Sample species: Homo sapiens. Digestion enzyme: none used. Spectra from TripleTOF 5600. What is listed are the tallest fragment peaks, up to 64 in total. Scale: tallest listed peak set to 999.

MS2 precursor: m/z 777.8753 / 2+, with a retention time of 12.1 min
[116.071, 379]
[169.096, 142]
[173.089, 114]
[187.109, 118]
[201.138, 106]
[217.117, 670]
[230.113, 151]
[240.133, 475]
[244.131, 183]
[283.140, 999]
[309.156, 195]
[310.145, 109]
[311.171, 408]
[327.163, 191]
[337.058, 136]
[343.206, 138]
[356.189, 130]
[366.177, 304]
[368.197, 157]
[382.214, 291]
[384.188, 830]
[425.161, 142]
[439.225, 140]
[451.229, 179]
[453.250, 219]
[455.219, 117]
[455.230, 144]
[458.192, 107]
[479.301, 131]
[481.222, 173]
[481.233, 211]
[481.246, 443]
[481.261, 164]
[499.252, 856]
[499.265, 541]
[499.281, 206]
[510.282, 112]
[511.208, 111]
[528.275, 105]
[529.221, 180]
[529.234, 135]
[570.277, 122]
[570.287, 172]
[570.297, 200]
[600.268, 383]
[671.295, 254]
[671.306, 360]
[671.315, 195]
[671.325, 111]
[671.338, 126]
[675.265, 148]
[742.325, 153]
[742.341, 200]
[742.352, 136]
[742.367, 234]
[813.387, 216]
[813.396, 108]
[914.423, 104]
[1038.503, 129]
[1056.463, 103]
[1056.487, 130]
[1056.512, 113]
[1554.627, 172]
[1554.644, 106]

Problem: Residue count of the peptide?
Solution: 18 residues in total.

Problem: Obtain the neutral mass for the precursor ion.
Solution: The expression (m/z − 1.00728) × 2 evaluates to 1553.736 Da.

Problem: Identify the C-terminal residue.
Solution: Proline, written P.

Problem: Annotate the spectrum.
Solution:
116.071 y1
217.117 y2
499.252 y5
570.287 y6
742.367 y8
813.396 y9
458.192 b5
529.221 b6
600.268 b7
671.295 b8
742.341 b9
813.387 b10
914.423 b11
1056.487 b13
327.163 y3-H2O
384.188 y4-H2O
481.246 y5-H2O
511.208 b6-H2O
1038.503 b13-H2O
240.133 int. PAA
244.131 int. AAT
283.140 int. PGQ
311.171 int. PAAA

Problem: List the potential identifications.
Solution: SSDPAAAAAATAAPGQTP - 0.99

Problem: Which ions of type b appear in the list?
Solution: b5, b6, b7, b8, b9, b10, b11 and b13.

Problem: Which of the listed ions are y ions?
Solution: y1, y2, y5, y6, y8 and y9.

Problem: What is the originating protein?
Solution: Eukaryotic translation initiation factor 3 subunit F (EIF3F, O00303), residues 46 to 63.

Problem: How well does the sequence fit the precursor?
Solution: The calculated m/z equals 777.8734; accordingly, the error equals +2.5 ppm.